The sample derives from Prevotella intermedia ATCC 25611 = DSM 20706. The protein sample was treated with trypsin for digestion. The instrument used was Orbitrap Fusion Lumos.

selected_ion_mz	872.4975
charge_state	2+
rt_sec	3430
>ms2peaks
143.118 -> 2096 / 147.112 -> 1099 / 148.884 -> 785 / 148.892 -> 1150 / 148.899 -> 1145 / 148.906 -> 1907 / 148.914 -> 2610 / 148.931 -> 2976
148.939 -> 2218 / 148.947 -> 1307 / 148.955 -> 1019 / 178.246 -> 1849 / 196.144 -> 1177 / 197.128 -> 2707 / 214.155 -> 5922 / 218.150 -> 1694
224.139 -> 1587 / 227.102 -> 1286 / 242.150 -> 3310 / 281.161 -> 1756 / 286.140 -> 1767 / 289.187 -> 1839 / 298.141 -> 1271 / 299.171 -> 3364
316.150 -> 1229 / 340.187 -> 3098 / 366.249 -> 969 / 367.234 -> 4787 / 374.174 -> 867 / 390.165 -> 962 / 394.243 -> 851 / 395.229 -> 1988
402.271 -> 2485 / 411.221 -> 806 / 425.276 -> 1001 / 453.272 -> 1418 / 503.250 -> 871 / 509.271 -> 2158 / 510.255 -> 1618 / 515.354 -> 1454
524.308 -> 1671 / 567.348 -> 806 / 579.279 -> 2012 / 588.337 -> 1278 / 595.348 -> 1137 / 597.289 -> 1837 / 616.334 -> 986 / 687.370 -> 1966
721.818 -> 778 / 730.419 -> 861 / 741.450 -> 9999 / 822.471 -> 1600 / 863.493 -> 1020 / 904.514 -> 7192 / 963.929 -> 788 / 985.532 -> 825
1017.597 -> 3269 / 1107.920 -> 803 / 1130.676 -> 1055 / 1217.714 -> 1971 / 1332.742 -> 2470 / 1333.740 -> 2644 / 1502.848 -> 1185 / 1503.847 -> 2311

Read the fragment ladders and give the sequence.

Precursor at m/z 872.4975 and 2+, hence neutral mass 1742.980 Da.

The y series is read from the C-terminus and starts from water plus a proton (19.018):
y1 147.112: +128.094 = K
y2 218.150: +71.038 = A
y3 289.187: +71.037 = A
y4 402.271: +113.084 = L/I
y5 515.354: +113.083 = L/I
y7 741.450: +226.096 = a gap that may be E + P (this step gives no order)
y8 904.514: +163.064 = Y
y9 1017.597: +113.083 = L/I
y10 1130.676: +113.079 = L/I
y11 1217.714: +87.038 = S
y12 1332.742: +115.028 = D
y14 1502.848: +170.106 = a gap that may be A + V, or G + L/I (this step gives no order)
From the last y ion to the intact peptide (MH+): 241.14 = a gap that may be L/I + Q (this step gives no order)

b series, N-terminal end first, starting from the mass of a proton (1.007):
b2 242.150: +241.143 = a gap that may be L/I + Q (this step gives no order)
b3 299.171: +57.021 = G

Joining the ladders at b 299.171 and y 1332.742: 113.08 = L/I

These singly charged ions give only part of the sequence: [241.143]GLDSLLY[226.096]LLAAK. Leu and Ile weigh the same, so both are written L.

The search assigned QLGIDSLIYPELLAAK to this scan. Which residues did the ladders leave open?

241.143 Da is QL, whose residues add up to 241.143.
226.096 Da is PE, whose residues add up to 226.095.
Calculated mass 1742.982 Da; observed 1742.980 Da.

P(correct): 99%
Peaks accounted for: {"147.11": "y1", "214.16": "a2", "218.15": "y2", "224.14": "b2-H2O", "227.10": "internal-PE", "242.15": "b2", "281.16": "b3-H2O", "286.14": "internal-GID", "289.19": "y3", "298.14": "internal-IDS-H2O", "299.17": "b3", "316.15": "internal-IDS", "340.19": "internal-PEL", "390.17": "internal-YPE", "394.24": "b4-H2O", "395.23": "b4-NH3", "402.27": "y4", "453.27": "internal-PELL", "503.25": "internal-IYPE", "509.27": "b5-H2O", "510.26": "b5-NH3", "515.35": "y5", "524.31": "internal-PELLA", "595.35": "internal-PELLAA", "597.29": "b6-NH3", "741.45": "y7", "822.47": "b8-H2O", "863.49": "p-H2O++", "904.51": "y8", "985.53": "b9-H2O", "1017.60": "y9", "1130.68": "y10", "1217.71": "y11", "1332.74": "y12", "1333.74": "y12 13C", "1502.85": "y14"}